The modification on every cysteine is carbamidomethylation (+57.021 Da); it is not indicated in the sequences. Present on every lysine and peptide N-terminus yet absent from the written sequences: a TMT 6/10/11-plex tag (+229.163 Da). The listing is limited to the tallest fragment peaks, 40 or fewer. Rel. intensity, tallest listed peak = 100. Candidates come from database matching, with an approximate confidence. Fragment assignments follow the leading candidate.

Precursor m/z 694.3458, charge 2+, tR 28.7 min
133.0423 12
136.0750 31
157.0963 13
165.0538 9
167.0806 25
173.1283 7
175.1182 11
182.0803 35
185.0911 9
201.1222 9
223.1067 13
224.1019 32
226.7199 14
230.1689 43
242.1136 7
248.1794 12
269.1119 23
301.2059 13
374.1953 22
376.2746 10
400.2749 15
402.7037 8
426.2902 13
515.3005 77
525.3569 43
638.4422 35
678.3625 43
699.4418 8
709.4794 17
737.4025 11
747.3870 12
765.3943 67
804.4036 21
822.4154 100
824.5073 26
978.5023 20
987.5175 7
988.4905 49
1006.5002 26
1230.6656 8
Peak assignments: 136.0750 (imm(Y)), 157.0963 (PS-CO internal), 167.0806 (PS-H2O internal), 173.1283 (SL-CO internal), 182.0803 (y1), 185.0911 (PS internal), 201.1222 (SL internal), 224.1019 (SGP-H2O internal), 230.1689 (intact tag), 242.1136 (SGP internal), 269.1119 (y2), 301.2059 (b1), 400.2749 (b2), 515.3005 (b3), 678.3625 (b4), 737.4025 (a5), 747.3870 (b5-H2O), 765.3943 (b5), 804.4036 (b6-H2O), 822.4154 (b6), 978.5023 (a8), 988.4905 (b8-H2O), 1006.5002 (b8)
Leading candidate: AVDYSGPSLSY
Match probability: 99%
Molecular formula: C60[13C]4H95N12[15N]O21; Monoisotopic mass: 1386.6870 Da; Precursor error: -7.2 ppm; Matched intensity: 72%; Neutral mass: 1386.677 Da; Specificity: one end was not made by the enzyme; Order not shown by the fragments: P7-S8

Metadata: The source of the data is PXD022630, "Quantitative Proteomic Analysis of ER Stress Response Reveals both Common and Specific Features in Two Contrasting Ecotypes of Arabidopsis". The sample was prepared from Arabidopsis thaliana. Whole 9-day-old seedlings treated 12 h with 5 µg/mL tunicamycin or untreated; urea lysis, TCA precipitation, trypsin digestion, TMT labelling, high-pH reverse-phase fractionation, nanoLC-MS/MS on Q Exactive Plus. The protease used was trypsin. For these spectra the fragmentation method was HCD.